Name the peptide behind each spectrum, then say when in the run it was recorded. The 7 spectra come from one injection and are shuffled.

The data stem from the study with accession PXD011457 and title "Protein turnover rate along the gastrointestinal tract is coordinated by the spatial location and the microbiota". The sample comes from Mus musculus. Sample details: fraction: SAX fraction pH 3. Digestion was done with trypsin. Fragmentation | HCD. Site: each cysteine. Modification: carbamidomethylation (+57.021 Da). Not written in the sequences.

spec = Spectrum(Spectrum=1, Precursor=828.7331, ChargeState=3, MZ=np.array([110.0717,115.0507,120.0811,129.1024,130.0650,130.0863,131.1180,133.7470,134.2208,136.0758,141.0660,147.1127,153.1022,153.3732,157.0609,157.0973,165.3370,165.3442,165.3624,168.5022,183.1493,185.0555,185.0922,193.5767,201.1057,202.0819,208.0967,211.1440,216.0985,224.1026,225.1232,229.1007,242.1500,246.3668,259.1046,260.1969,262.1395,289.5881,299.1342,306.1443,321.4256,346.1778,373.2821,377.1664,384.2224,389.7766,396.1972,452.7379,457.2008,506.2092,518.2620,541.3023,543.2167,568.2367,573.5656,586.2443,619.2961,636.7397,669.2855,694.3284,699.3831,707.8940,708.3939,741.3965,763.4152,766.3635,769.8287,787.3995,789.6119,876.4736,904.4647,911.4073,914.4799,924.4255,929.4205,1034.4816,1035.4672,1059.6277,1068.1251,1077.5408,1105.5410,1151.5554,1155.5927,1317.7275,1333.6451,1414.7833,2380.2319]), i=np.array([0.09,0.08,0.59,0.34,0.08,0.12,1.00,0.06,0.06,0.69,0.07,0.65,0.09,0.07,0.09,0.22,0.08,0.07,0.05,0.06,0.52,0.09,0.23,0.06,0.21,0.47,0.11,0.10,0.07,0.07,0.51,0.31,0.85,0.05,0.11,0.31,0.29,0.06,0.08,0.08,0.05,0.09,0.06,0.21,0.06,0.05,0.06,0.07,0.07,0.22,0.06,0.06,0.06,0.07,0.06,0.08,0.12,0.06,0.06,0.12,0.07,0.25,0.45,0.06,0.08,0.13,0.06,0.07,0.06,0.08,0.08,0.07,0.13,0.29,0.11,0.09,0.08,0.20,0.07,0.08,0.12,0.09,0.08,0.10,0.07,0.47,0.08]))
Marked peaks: 136.0758 -> immonium Y; 147.1127 -> y1; 120.0811 -> immonium F; 202.0819 -> b2; 129.1024 -> y1-H2O; 262.1395 -> y2; 924.4255 -> y8; 506.2092 -> y4; 377.1664 -> y3; 766.3635 -> y6; 694.3284 -> int PRNYY; 1105.5410 -> b9; 619.2961 -> y5; 130.0863 -> y1-NH3; 1034.4816 -> y9-H2O; 185.0555 -> b2-NH3; 1151.5554 -> y10; 306.1443 -> int SAF; 299.1342 -> b3; 1077.5408 -> a9; 1035.4672 -> y9-NH3; 1333.6451 -> b11
Rank 1: SNPIPRNYYPMVQSAFIEDDK (confident)
Another precursor seems to contribute: IQPSGNTETLELLIK, 2+, precursor 828.47. Ions: 242.1500 -> b2; 260.1969 -> y2; 373.2821 -> y3; 1059.6277 -> y9; 1317.7275 -> y12; 1414.7833 -> y13
tR = 79.2 min

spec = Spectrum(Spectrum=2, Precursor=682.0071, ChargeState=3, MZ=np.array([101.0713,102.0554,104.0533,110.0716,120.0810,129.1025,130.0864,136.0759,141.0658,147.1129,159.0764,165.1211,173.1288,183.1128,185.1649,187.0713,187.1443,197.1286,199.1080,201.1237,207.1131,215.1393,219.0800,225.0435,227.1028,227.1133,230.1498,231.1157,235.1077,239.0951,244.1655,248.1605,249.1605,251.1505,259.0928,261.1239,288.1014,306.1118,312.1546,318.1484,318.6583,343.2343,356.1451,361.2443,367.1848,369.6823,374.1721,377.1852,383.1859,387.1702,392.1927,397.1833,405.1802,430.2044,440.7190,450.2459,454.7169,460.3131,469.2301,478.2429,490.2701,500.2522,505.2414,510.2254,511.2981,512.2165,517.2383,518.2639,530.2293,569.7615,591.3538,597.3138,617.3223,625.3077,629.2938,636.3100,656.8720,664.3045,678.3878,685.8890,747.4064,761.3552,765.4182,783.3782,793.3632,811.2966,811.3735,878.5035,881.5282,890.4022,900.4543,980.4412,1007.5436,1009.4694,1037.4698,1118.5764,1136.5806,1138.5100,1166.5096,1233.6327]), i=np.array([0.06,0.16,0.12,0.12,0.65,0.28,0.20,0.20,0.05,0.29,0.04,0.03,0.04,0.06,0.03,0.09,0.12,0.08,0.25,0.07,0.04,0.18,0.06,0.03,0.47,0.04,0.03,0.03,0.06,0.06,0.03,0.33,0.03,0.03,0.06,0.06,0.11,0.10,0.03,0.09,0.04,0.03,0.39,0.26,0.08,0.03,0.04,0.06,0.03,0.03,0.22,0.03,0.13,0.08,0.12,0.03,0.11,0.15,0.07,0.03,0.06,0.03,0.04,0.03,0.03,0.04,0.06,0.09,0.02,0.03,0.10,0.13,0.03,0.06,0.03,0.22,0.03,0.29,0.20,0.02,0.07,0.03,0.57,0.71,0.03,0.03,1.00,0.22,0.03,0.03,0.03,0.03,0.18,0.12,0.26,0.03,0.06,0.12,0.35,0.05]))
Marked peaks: 811.3735 -> b7; 783.3782 -> a7; 120.0810 -> immonium F; 765.4182 -> y7; 227.1028 -> int PE; 356.1451 -> int PEE; 1166.5096 -> b10; 248.1605 -> y2; 147.1129 -> y1; 664.3045 -> b6; 129.1025 -> y1-H2O; 1037.4698 -> b9; 361.2443 -> y3; 199.1080 -> int PE-CO; 878.5035 -> y8; 636.3100 -> a6; 130.0864 -> y1-NH3; 678.3878 -> y6; 1007.5436 -> y9; 215.1393 -> int LT; 102.0554 -> immonium E; 460.3131 -> y4; 405.1802 -> int SSMV; 187.1443 -> int LT-CO; 1138.5100 -> a10; 104.0533 -> immonium M; 1009.4694 -> a9; 288.1014 -> int SSM-H2O; 454.7169 -> b8(2+); 306.1118 -> int SSM; 591.3538 -> y5; 318.1484 -> int SMV; 187.0713 -> b2; 430.2044 -> b4; 197.1286 -> int LT-H2O; 469.2301 -> int PEEI; 747.4064 -> y7-H2O; 201.1237 -> int IS; 219.0800 -> int SM; 1136.5806 -> y10; 517.2383 -> b5; 183.1128 -> int IS-H2O; 235.1077 -> int SF; 259.0928 -> int EE; 1233.6327 -> y11; 159.0764 -> a2; 173.1288 -> int IS-CO; 374.1721 -> int FPE; 207.1131 -> int SF-CO; 793.3632 -> b7-H2O; 230.1498 -> y2-H2O; 1118.5764 -> y10-H2O; 231.1157 -> int MV; 478.2429 -> int SRSF; 617.3223 -> y11(2+); 343.2343 -> y3-H2O; 397.1833 -> b7-H2O(2+)
Rank 1: GESRSFFPEEISSMVLTK (confident)
tR = 96.9 min

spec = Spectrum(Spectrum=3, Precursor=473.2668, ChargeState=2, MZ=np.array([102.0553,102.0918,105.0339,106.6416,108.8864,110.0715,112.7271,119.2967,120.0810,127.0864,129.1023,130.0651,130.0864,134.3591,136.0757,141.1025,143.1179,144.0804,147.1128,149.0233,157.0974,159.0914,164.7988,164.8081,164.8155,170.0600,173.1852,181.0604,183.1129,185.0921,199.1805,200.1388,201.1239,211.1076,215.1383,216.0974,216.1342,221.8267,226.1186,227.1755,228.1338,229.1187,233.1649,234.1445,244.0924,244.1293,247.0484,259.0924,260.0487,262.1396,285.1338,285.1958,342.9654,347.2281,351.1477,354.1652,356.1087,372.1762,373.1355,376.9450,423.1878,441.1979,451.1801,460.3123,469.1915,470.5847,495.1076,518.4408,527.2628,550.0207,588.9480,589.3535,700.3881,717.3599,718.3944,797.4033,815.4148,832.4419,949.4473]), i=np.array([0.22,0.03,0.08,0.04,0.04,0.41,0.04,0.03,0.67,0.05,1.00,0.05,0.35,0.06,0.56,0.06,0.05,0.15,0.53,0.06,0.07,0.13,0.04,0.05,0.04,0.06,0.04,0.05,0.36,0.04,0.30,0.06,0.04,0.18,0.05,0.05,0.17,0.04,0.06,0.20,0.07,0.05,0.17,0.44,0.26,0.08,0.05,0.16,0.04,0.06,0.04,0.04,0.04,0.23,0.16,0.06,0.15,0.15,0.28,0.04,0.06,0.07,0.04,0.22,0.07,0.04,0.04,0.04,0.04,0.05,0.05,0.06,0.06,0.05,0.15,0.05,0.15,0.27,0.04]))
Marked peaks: 129.1023 -> y1-H2O; 147.1128 -> y1; 234.1445 -> y2; 130.0864 -> y1-NH3; 373.1355 -> int NEE; 832.4419 -> y7; 347.2281 -> y3; 102.0553 -> immonium E; 460.3123 -> y4; 211.1076 -> b2-NH3; 216.1342 -> y2-H2O; 372.1762 -> int EEL; 718.3944 -> y6; 815.4148 -> y7-NH3; 469.1915 -> b4-NH3; 228.1338 -> b2; 200.1388 -> a2; 700.3881 -> y6-H2O; 589.3535 -> y5; 354.1652 -> int EEL-H2O
Rank 1: LNEELLSK (confident)
tR = 25.8 min

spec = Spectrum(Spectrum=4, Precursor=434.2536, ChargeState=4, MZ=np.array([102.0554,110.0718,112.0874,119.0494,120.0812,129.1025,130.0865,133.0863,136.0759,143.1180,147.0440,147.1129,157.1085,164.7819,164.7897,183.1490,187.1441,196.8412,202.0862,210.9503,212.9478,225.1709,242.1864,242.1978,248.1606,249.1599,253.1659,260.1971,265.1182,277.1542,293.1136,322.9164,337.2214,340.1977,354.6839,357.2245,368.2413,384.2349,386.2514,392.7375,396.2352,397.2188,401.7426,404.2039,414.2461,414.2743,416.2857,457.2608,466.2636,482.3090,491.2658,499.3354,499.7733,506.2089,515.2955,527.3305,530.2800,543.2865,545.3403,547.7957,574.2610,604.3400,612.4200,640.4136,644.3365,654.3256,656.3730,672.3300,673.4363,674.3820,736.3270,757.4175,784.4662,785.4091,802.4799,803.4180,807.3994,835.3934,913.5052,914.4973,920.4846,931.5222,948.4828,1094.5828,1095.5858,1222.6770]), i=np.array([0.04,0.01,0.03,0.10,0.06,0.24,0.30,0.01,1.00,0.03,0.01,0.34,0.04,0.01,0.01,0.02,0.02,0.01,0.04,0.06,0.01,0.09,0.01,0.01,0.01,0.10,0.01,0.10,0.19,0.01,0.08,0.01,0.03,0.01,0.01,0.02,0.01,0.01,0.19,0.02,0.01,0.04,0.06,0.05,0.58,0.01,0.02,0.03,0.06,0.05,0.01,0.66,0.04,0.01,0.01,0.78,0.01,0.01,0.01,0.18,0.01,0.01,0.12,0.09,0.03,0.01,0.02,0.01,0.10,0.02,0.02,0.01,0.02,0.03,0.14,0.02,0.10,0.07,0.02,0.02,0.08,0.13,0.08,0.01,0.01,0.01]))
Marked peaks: 136.0759 -> immonium Y; 527.3305 -> b5; 499.3354 -> a5; 414.2461 -> b4; 147.1129 -> y1; 130.0865 -> y1-NH3; 129.1025 -> y1-H2O; 265.1182 -> int YE-CO; 386.2514 -> a4; 547.7957 -> y9(2+); 802.4799 -> y7; 931.5222 -> y8; 612.4200 -> a6; 260.1971 -> y2; 249.1599 -> int IY-CO; 673.4363 -> y6; 640.4136 -> b6; 293.1136 -> int YE; 466.2636 -> y8(2+); 401.7426 -> y7(2+); 102.0554 -> immonium E; 397.2188 -> b4-NH3; 337.2214 -> y6(2+); 112.0874 -> immonium R-NH3; 457.2608 -> y8-H2O(2+); 784.4662 -> y7-H2O; 913.5052 -> y8-H2O; 392.7375 -> y7-H2O(2+); 357.2245 -> b3; 416.2857 -> y4; 396.2352 -> b4-H2O; 604.3400 -> y10(2+); 253.1659 -> b2-NH3; 1095.5858 -> y9 M+1; 242.1864 -> y2-H2O; 242.1978 -> a2; 340.1977 -> b3-NH3; 277.1542 -> int IY; 1094.5828 -> y9
Rank 1: RISGLIYEETRGVLK (confident)
tR = 80.9 min

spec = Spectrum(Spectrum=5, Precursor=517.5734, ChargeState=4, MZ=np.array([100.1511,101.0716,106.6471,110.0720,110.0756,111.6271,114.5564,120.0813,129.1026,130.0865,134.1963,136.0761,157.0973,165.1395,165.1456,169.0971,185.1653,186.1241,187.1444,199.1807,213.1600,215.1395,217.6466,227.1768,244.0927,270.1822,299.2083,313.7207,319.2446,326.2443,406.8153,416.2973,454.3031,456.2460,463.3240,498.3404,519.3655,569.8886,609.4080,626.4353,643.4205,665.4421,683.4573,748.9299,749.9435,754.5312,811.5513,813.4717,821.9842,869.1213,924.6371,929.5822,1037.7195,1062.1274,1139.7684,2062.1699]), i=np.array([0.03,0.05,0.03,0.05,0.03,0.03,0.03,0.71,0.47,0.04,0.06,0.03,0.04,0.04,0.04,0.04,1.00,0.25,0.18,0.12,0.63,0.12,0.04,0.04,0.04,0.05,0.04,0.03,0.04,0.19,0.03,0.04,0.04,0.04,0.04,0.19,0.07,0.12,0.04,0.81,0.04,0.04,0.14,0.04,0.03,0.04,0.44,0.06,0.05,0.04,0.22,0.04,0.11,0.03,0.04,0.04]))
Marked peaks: 185.1653 -> a2; 626.4353 -> y5; 120.0813 -> immonium F; 213.1600 -> b2; 129.1026 -> y1-H2O; 811.5513 -> y7; 186.1241 -> int GK; 924.6371 -> y8; 326.2443 -> b3; 187.1444 -> int TL-CO; 569.8886 -> y10(2+); 199.1807 -> int LL-CO; 215.1395 -> int TL; 1037.7195 -> y9; 519.3655 -> y9(2+); 813.4717 -> y15-NH3(2+); 270.1822 -> int LVG; 821.9842 -> y15(2+); 244.0927 -> int GAD; 609.4080 -> y5-NH3; 416.2973 -> y3; 130.0865 -> y1-NH3; 643.4205 -> y11(2+); 299.2083 -> int LGK; 227.1768 -> int LL; 754.5312 -> y6; 157.0973 -> int VG; 313.7207 -> y5(2+)
Rank 1: VLLVGADNFTLLGKPLLRK (confident)
tR = 99.6 min

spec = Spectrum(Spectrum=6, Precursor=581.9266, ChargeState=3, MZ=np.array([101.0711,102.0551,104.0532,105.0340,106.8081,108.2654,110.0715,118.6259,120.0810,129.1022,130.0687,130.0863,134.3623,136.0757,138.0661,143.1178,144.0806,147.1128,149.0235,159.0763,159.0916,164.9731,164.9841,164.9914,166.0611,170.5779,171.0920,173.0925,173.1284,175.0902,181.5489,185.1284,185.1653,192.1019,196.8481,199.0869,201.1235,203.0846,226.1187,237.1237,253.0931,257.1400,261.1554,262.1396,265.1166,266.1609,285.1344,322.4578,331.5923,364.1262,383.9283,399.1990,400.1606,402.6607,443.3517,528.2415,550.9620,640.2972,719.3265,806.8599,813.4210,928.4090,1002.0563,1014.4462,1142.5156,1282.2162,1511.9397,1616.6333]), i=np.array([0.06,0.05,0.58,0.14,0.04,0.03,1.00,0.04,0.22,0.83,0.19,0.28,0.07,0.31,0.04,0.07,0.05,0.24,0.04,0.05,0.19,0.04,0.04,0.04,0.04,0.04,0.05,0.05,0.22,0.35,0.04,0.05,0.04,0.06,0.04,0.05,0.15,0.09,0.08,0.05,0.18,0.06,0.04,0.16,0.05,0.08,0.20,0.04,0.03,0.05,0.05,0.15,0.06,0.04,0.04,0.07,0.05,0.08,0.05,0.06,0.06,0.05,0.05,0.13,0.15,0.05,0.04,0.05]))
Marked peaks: 110.0715 -> immonium H; 129.1022 -> y1-H2O; 104.0532 -> immonium M; 175.0902 -> a2; 130.0863 -> y1-NH3; 147.1128 -> y1; 120.0810 -> immonium F; 285.1344 -> int FH; 253.0931 -> int HD; 262.1396 -> y2; 399.1990 -> y3; 1014.4462 -> y8; 203.0846 -> b2; 266.1609 -> int HK; 640.2972 -> y10(2+); 528.2415 -> y4; 400.1606 -> int DFH; 257.1400 -> int FH-CO; 806.8599 -> y13(2+); 102.0551 -> immonium E
Rank 1: MADFHKEELDEHDK (confident)
tR = 25.9 min

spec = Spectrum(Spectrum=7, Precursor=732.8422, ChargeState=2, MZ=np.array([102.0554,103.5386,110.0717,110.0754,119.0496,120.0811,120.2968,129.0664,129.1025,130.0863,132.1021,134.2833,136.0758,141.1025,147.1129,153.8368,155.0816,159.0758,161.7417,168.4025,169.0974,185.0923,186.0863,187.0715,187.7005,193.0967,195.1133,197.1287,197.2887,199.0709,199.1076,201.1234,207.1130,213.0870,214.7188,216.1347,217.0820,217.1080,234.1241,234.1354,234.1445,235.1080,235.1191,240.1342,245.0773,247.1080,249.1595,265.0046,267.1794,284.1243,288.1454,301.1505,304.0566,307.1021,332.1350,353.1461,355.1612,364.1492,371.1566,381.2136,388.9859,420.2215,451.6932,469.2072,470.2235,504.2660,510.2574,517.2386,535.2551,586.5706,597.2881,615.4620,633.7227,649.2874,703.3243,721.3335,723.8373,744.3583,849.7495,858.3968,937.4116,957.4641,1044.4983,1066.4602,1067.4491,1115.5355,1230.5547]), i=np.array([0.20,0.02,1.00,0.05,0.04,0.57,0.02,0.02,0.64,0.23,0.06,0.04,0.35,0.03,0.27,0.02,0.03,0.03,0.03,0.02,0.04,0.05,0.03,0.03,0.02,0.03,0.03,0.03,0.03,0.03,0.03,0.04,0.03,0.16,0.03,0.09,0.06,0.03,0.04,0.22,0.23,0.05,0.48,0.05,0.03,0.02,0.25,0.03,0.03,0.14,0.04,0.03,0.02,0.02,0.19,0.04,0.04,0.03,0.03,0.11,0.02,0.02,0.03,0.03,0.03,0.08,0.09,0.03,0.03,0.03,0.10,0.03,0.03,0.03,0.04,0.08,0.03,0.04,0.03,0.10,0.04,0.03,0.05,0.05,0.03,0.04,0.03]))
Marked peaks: 110.0717 -> immonium H; 129.1025 -> y1-H2O; 120.0811 -> immonium F; 235.1191 -> b2; 147.1129 -> y1; 234.1445 -> y2; 130.0863 -> y1-NH3; 102.0554 -> immonium E; 332.1350 -> b3-H2O; 213.0870 -> int PD; 284.1243 -> int PDA; 381.2136 -> y3; 858.3968 -> y7; 597.2881 -> y5; 216.1347 -> y2-H2O; 510.2574 -> y4; 721.3335 -> b7; 217.0820 -> int SE; 185.0923 -> int PD-CO; 1066.4602 -> b10-H2O; 235.1080 -> int FS; 1044.4983 -> y9; 1115.5355 -> y10; 937.4116 -> b9-H2O; 703.3243 -> b7-H2O; 744.3583 -> y6; 217.1080 -> b2-H2O; 301.1505 -> int SVN; 1067.4491 -> b10-NH3; 364.1492 -> int FSE; 187.0715 -> int DA; 723.8373 -> precursor-H2O(2+); 1230.5547 -> y11; 469.2072 -> b9-H2O(2+); 371.1566 -> int PDAS; 957.4641 -> y8; 207.1130 -> int FS-CO; 470.2235 -> int PDASV; 159.0758 -> int AS; 199.0709 -> int SE-H2O
Rank 1: HPDASVNFSEFSK (confident)
tR = 41.2 min